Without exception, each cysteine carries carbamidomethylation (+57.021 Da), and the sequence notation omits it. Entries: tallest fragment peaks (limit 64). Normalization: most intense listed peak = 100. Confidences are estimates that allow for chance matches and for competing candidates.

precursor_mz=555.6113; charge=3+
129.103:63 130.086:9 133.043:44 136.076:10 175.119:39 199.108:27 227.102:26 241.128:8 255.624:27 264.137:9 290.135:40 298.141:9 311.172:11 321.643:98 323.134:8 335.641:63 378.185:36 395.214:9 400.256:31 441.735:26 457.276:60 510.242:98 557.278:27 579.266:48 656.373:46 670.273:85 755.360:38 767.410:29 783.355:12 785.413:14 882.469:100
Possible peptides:
* TRHDCIPEAQGPGVK, 0.99
Matched intensity: 76% | Cleavages seen: 8 of 14 | Protein match: Maltase (DPMN_083432, A0A9D3Y8W0) | Residues: 1018-1032 | Taxon: Dreissena polymorpha | Residues whose order the peaks leave open: T1-H3, A9-Q10, P12-K15
Matched peaks: y4 400.256 | y5 457.276 | y7 656.373 | y8 785.413 | y9 882.469 | y9(2+) 441.735 | b3 395.214 | b4 510.242 | b4(2+) 255.624 | b5 670.273 | b5(2+) 335.641 | b6 783.355 | y1-18 129.103 | y1-17 130.086 | y8-18 767.410 | b2-17 241.128 | b3-17 378.185 | a6 755.360 | PE-28 internal 199.108 | PE internal 227.102 | PEA internal 298.141 | GPGV internal 311.172 | imm(C(cam)) 133.043

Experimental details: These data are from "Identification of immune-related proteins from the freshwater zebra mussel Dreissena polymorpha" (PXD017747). Sample origin: Dreissena polymorpha. Protease for the digest: trypsin. Run on Q Exactive HF.